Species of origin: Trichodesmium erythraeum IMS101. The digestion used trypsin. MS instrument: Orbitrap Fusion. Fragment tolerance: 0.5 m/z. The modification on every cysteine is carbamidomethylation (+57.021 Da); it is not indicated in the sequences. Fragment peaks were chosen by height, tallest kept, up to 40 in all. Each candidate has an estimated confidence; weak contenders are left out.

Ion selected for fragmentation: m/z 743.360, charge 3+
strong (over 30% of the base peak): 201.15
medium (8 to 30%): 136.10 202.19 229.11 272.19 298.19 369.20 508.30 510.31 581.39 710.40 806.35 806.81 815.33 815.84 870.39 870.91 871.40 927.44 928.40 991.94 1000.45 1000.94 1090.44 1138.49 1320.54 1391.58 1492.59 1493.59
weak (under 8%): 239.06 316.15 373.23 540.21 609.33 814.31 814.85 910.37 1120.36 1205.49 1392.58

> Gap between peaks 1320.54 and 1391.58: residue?
Observed difference: 71.04. Matching residue: alanine (A). Residue mass: 71.04.

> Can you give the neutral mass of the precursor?
2227.058 Da, from (m/z − 1.00728) × 3.

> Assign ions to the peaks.
136.10  imm(Y)
201.15  a2
229.11  b2
298.19  b3-H2O
316.15  b3
369.20  b4-H2O or b7++
373.23  y3
510.31  y4
581.39  y5
710.40  y6
806.35  y14-H2O++
815.33  y14++ or b15-H2O++
870.39  y7
910.37  y8-NH3
927.44  y8
991.94  y18-NH3++ or y18-H2O++
1000.94  y18++
1090.44  y9
1120.36  b11-H2O
1138.49  b11
1205.49  y10
1320.54  y11
1391.58  y12
1392.58  y12 M+1
1492.59  y13
1493.59  y13 M+1

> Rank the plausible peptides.
DISALVHTADDYGCEAHLLK
Chance of being right: 99%
Alternatives: -

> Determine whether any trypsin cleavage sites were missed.
It has none.

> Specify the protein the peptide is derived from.
UDP-glucose 6-dehydrogenase (Tery_2477, Q111Y8), residues 305 to 324.